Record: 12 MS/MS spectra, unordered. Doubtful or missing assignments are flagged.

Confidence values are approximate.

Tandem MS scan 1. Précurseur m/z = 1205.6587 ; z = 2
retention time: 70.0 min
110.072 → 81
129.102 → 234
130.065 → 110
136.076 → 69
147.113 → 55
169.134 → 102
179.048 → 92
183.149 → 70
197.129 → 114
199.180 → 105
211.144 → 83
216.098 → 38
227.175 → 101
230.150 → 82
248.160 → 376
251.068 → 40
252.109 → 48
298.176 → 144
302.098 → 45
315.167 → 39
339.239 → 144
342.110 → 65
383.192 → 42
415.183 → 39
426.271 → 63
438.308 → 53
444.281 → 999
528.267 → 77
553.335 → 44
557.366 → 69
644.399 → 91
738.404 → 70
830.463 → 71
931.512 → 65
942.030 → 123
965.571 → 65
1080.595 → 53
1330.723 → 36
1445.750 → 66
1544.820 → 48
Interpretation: LLEGDPLKVDQSALTGESLPVTK
Confidence: almost certain
Elemental formula: C106H180N26O37
Neutral mass: 2409.303 Da
Explained peaks:
  147.113 y1
  248.160 y2
  444.281 y4
  557.366 y5
  644.399 y6
  830.463 y8
  931.512 y9
  1330.723 y13
  1445.750 y14
  1544.820 y15
  942.030 y18++
  227.175 b2
  528.267 b5
  738.404 b7
  965.571 b9
  1080.595 b10
  129.102 y1-H2O
  230.150 y2-H2O
  426.271 y4-H2O
  199.180 a2
  169.134 PV-CO internal
  183.149 PL-CO internal
  197.129 PV internal
  211.144 PL internal
  216.098 QS internal
  298.176 SLP internal
  302.098 EGD internal
  339.239 PLK internal
  383.192 GDPL internal
  415.183 LEGD internal
  438.308 PLKV internal
  553.335 PLKVD internal

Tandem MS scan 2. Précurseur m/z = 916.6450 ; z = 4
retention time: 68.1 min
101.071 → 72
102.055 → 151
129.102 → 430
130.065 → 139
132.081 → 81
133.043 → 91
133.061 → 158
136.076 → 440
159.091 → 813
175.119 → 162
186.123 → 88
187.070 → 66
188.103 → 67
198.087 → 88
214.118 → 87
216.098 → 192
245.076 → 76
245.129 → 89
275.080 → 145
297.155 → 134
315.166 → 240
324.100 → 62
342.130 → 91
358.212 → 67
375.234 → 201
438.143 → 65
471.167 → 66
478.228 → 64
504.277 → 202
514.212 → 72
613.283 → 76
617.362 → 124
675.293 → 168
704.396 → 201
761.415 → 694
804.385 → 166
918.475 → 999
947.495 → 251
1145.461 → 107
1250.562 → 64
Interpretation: GESSDKAPEEDPVQEKEEDDEDEEWGSLESLR
Confidence: highly likely
Elemental formula: C150H227N39O68
Neutral mass: 3662.551 Da
Explained peaks:
  175.119 y1
  375.234 y3
  504.277 y4
  617.362 y5
  704.396 y6
  761.415 y7
  947.495 y8
  187.070 b2
  675.293 b7
  1145.461 b11
  358.212 y3-NH3
  245.076 ED internal
  315.166 DKA internal
  342.130 EDP internal
  101.071 immonium Q
  102.055 immonium E
  159.091 immonium W

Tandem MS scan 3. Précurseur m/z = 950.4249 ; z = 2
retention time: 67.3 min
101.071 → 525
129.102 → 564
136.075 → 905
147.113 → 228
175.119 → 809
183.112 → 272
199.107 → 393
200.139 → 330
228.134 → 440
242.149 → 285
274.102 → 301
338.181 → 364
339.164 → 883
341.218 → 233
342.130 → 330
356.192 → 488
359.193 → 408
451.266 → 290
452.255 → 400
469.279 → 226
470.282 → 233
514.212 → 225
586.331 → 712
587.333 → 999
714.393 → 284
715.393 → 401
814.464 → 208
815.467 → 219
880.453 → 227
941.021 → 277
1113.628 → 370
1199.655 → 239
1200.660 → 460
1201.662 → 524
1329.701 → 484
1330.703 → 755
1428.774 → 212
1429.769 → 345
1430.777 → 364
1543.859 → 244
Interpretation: SDALM[Oxidation]LSGESAMGQFPDK
Confidence: less likely
Could also be: SDALMLSGESAM[Oxidation]GQFPDK (less likely); KPEQPM[Oxidation]YYDEGLEER (less likely)
Neutral mass: 1898.835 Da
Explained peaks under the best match:
  147.113 y1
  359.193 y3
  274.102 b3
  129.102 y1-H2O
  101.071 immonium Q

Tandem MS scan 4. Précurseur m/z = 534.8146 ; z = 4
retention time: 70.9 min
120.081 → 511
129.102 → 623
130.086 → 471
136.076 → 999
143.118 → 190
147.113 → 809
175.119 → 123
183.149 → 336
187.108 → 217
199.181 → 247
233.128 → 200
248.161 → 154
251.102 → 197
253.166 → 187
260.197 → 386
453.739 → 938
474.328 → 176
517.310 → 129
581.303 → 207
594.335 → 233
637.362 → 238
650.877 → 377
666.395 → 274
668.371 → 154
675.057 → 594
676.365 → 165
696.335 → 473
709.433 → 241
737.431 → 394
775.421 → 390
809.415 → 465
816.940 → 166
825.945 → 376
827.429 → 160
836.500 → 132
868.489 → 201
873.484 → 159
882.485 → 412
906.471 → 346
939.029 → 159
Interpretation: ILRPEGAVIIRDDVDTLIK
Confidence: almost certain
Elemental formula: C95H166N26O29
Neutral mass: 2135.229 Da
Explained peaks:
  147.113 y1
  260.197 y2
  474.328 y4
  594.335 y10++
  650.877 y11++
  637.362 y17+++
  675.057 y18+++
  666.395 b6
  737.431 b7
  836.500 b8
  882.485 b16++
  939.029 b17++
  129.102 y1-H2O
  130.086 y1-NH3
  868.489 y16-H2O++
  873.484 b16-H2O++
  199.181 a2
  709.433 a7

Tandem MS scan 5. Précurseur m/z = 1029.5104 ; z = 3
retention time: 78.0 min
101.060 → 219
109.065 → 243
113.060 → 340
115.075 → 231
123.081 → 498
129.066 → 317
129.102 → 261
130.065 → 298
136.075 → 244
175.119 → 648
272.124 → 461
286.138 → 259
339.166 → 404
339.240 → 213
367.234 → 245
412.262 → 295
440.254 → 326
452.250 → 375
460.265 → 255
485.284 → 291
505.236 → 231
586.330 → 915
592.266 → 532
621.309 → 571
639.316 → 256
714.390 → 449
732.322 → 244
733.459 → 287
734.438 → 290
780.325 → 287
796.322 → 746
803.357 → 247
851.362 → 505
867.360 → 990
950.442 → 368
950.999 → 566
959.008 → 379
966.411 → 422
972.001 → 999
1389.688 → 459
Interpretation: NPTVLLLDEATSALDAESEC[Carbamidomethyl]VLQEALER
Confidence: about even
Neutral mass: 3085.509 Da
Explained peaks:
  175.119 y1
  733.459 b7-H2O
  734.438 b7-NH3

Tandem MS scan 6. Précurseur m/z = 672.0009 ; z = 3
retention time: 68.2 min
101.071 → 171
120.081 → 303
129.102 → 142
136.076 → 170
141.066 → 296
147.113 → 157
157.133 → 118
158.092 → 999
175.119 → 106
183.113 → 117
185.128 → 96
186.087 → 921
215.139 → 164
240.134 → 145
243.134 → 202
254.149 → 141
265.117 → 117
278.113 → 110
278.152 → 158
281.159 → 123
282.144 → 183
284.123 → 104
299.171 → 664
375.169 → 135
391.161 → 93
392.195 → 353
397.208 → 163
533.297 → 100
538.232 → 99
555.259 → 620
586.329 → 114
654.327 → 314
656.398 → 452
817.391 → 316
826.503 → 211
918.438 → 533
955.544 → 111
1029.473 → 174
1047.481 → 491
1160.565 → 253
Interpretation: ISAAEIAAIC[Carbamidomethyl]QEAGM[Oxidation]HAVR
Confidence: about even
Neutral mass: 2012.981 Da
Explained peaks:
  175.119 y1
  158.092 y1-NH3
  183.113 b2-H2O
  254.149 b3-H2O
  101.071 immonium Q

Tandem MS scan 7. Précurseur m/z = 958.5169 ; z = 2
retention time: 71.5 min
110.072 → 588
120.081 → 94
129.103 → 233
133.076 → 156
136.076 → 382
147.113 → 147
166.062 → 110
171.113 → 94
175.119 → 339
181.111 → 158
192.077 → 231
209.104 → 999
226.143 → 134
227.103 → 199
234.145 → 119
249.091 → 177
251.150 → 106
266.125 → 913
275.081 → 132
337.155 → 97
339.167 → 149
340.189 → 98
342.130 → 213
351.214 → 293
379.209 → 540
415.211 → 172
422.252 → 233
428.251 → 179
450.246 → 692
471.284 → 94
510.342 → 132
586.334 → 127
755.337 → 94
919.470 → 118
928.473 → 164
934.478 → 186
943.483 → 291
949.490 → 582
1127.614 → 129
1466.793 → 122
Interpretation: AHGLAPEIPEDLYHLIK
Confidence: highly likely
Elemental formula: C89H138N22O25
Neutral mass: 1915.019 Da
Explained peaks:
  147.113 y1
  510.342 y4
  1127.614 y9
  1466.793 y12
  209.104 b2
  266.125 b3
  379.209 b4
  450.246 b5
  129.103 y1-H2O
  181.111 a2
  351.214 a4
  422.252 a5
  171.113 GL internal
  227.103 PE internal
  251.150 HL internal
  340.189 PEI internal
  342.130 PED internal
  755.337 PEDLYH internal
  110.072 immonium H
  136.076 immonium Y

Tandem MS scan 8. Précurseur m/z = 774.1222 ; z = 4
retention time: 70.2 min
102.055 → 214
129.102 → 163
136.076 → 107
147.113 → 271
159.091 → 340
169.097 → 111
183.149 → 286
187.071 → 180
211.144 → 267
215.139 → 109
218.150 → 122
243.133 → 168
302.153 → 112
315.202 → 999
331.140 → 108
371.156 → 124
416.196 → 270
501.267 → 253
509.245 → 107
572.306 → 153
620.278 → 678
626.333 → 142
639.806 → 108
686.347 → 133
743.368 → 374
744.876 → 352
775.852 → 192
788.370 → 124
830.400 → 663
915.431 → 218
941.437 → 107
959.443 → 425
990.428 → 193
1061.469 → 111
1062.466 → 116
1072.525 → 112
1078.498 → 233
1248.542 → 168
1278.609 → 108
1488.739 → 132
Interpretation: RGDYQPASDATSGWLPLSLYGNSHSAGSAK
Confidence: highly likely
Elemental formula: C134H201N39O46
Neutral mass: 3092.460 Da
Explained peaks:
  147.113 y1
  218.150 y2
  915.431 y10
  1078.498 y11
  1278.609 y13
  639.806 y13++
  1488.739 y15
  744.876 y15++
  620.278 b5
  788.370 b7
  990.428 b9
  1061.469 b10
  959.443 b28+++
  129.102 y1-H2O
  331.140 SGW internal
  371.156 PASD internal
  136.076 immonium Y
  159.091 immonium W
  1062.466 b10 13C

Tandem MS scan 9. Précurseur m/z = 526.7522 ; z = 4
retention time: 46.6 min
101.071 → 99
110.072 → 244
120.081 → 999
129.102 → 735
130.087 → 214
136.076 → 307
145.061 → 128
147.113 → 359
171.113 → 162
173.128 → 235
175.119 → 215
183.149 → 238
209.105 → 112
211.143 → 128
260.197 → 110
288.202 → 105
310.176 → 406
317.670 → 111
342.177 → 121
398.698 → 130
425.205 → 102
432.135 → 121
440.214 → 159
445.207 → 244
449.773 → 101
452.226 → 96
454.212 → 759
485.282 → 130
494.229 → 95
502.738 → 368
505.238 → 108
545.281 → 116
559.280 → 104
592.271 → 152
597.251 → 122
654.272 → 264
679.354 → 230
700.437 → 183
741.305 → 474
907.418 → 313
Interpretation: GVHFHNSQPLFVSGGDDYK
Confidence: almost certain
Elemental formula: C95H134N26O29
Neutral mass: 2102.980 Da
Explained peaks:
  147.113 y1
  310.176 y2
  425.205 y3
  597.251 y5
  654.272 y6
  741.305 y7
  494.229 y9++
  907.418 b8
  454.212 b8++
  502.738 b9++
  559.280 b10++
  130.087 y1-NH3
  445.207 b8-H2O++
  129.102 a2
  145.061 SG internal
  183.149 PL-CO internal
  211.143 PL internal
  101.071 immonium Q
  110.072 immonium H
  120.081 immonium F
  136.076 immonium Y

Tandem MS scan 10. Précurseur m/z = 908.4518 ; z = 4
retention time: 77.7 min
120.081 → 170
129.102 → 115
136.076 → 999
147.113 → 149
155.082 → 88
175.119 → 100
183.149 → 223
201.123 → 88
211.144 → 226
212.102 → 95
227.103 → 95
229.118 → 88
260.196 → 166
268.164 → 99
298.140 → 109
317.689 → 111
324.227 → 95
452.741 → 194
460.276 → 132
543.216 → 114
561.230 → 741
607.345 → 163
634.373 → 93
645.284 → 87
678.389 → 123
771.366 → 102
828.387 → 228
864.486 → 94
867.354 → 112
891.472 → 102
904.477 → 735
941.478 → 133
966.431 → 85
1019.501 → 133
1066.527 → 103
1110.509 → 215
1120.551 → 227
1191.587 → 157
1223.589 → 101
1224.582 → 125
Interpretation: VAGNGPLGEAEDLLYPGGSFDPLGLATDPEAFAELK
Confidence: highly likely
Elemental formula: C164H248N38O55
Neutral mass: 3629.778 Da
Explained peaks:
  147.113 y1
  260.196 y2
  460.276 y4
  607.345 y5
  904.477 y8
  452.741 y8++
  1019.501 y9
  1120.551 y10
  1191.587 y11
  1066.527 y21++
  1110.509 b12
  1223.589 b13
  129.102 y1-H2O
  155.082 GP internal
  183.149 PL-CO internal
  201.123 DL-CO internal
  211.144 PL internal
  212.102 PGG internal
  227.103 PE internal
  229.118 DL internal
  268.164 GPL internal
  298.140 PEA internal
  561.230 PGGSFD internal
  645.284 PEAFAE internal
  120.081 immonium F
  136.076 immonium Y
  1224.582 b13 13C

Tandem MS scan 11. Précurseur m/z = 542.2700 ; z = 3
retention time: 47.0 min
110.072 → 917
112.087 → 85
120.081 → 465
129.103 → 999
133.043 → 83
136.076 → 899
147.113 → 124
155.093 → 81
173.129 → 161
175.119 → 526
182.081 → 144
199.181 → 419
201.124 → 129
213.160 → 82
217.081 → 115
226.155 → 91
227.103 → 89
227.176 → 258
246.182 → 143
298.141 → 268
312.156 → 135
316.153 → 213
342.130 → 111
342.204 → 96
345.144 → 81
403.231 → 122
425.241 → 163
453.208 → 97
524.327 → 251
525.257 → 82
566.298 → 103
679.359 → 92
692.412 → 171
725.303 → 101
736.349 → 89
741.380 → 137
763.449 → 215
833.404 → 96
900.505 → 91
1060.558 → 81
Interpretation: HQADIC[Carbamidomethyl]HAYQILR
Confidence: about even
Could also be: HQADIC[Carbamidomethyl]HAYQLLR (about even)
Neutral mass: 1623.788 Da
Explained peaks under the best match:
  175.119 y1
  692.412 y5
  763.449 y6
  900.505 y7
  725.303 b6
  110.072 immonium H
  112.087 immonium R-NH3
  133.043 immonium C(cam)
  136.076 immonium Y

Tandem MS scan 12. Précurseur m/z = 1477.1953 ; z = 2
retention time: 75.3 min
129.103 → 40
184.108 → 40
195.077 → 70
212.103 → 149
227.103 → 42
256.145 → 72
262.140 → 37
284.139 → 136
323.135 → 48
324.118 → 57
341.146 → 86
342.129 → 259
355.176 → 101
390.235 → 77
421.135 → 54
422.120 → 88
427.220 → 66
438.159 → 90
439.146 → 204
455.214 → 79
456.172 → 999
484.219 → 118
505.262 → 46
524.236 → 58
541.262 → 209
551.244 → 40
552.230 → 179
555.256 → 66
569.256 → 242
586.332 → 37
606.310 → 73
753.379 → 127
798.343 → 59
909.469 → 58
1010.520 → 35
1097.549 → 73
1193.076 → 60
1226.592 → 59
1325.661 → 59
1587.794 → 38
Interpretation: NPEDIPWAEAGADYVVESTGVFTDKDK
Confidence: almost certain
Elemental formula: C131H193N31O47
Neutral mass: 2952.376 Da
Explained peaks:
  262.140 y2
  390.235 y3
  505.262 y4
  606.310 y5
  753.379 y6
  909.469 y8
  1010.520 y9
  1097.549 y10
  1226.592 y11
  1325.661 y12
  1587.794 y14
  1193.076 y22++
  212.103 b2
  341.146 b3
  456.172 b4
  569.256 b5
  129.103 y1-H2O
  195.077 b2-NH3
  323.135 b3-H2O
  324.118 b3-NH3
  438.159 b4-H2O
  439.146 b4-NH3
  551.244 b5-H2O
  552.230 b5-NH3
  184.108 a2
  541.262 a5
  227.103 PE internal
  256.145 PW-CO internal
  284.139 PW internal
  342.129 PED internal
  355.176 PWA internal
  455.214 PEDI internal
  484.219 PWAE internal
  555.256 PWAEA internal

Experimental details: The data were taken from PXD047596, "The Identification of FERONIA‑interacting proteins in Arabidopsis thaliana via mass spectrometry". Origin (species): Arabidopsis thaliana. Proteins were cut into peptides with trypsin. Spectra from Q Exactive HF-X, fragmentation method HCD.